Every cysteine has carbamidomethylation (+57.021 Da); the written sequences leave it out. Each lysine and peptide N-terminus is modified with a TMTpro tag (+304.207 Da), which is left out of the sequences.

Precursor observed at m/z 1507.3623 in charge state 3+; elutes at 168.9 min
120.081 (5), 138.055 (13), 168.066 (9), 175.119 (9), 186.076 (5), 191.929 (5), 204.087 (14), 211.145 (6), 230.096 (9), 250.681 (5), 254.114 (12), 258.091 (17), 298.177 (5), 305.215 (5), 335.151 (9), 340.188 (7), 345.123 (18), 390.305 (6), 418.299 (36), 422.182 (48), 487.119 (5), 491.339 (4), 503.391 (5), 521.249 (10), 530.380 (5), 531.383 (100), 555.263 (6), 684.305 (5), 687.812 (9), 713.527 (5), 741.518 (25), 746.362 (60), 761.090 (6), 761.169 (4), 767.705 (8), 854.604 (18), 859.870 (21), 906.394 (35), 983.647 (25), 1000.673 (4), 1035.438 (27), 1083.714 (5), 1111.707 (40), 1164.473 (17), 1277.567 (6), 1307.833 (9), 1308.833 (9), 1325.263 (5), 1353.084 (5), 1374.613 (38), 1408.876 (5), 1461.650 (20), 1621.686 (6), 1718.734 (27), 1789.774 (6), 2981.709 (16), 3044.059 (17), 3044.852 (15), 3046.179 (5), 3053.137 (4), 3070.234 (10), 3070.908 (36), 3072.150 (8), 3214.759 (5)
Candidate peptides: {"LIPLLEQPVTEDDS[Phospho]EEEFFDAPCSPLEECPQVSCR": 0.85}
PTMs: phosphorylation on S14; Elemental formula: C185[13C]7H297N44[15N]2O71PS3; Theoretical neutral mass: 4519.0119 Da; Backbone bonds with an ion: 22 of 34; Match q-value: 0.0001; From protein: Intermembrane lipid transfer protein VPS13A (Vps13a, Q5H8C4); Species: Mus musculus; Precursor neutral mass: 4519.065 Da
Fragment annotation: 531.383: b2 | 746.362: y6 | 422.182: y3 | 1111.707: b7 | 1374.613: y11 | 418.299: b1 | 906.394: y7 | 1035.438: y8 | 1718.734: y14 | 983.647: b6 | 741.518: b4 | 859.870: y14^2 | 1461.650: y12 | 345.123: PCS internal | 854.604: b5 | 1164.473: y9 | 258.091: PC internal | 521.249: y4 | 1308.833: b9 isotope | 335.151: y2 | 175.119: y1 | 687.812: y11^2 | 1307.833: b9 | 230.096: PC-CO internal | 340.188: PLE internal | 555.263: PCSPL internal | 390.305: a1 | 1789.774: y15 | 211.145: IP internal | 1621.686: y13 | 1277.567: y10 | 684.305: PCSPLE internal | 298.177: PVT internal | 503.391: a2 | 120.081: immonium F | 713.527: a4 | 305.215: intact tag | 1408.876: b10 | 1083.714: a7

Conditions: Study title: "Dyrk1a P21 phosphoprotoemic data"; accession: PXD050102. Taxonomy: Mus musculus. Proteins were proteolysed with trypsin. The peptide ions were fragmented by HCD; the mass spectrometer was Orbitrap Fusion.